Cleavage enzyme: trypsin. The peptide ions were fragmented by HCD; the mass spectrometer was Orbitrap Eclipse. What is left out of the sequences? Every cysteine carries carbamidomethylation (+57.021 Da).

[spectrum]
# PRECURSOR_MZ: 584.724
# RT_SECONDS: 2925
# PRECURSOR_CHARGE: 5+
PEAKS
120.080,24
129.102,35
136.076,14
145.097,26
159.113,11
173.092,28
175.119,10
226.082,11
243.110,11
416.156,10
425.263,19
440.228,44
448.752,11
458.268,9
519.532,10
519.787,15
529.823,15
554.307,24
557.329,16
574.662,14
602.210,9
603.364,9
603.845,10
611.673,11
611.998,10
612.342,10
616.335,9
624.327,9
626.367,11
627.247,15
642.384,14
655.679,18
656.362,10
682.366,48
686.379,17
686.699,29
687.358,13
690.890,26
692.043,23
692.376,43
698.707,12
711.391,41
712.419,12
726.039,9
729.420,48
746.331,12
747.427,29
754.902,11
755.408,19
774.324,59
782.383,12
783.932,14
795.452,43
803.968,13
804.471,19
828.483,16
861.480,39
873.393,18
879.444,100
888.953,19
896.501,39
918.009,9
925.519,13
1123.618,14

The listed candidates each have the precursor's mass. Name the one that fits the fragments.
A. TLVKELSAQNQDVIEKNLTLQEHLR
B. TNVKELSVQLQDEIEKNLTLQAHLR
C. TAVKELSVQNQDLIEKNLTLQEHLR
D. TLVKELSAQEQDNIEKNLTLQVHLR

The peptide is TAVKELSVQNQDLIEKNLTLQEHLR (C).

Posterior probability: 99%
Fragment ions:
y5	682.366
b7	729.420
y6	795.452
b7-H2O	711.391
y7	896.501
y14 2+	861.480
y12 2+	747.427
b2	173.092
y11 2+	690.890
a2	145.097
y4	554.307
y13 2+ M+1	804.471
y3	425.263
b8	828.483
y9	1123.618
b6	642.384
y14 3+	574.662
y15 2+	925.519
y13 2+	803.968
y10 2+	626.367
y7 2+	448.752
y1	175.119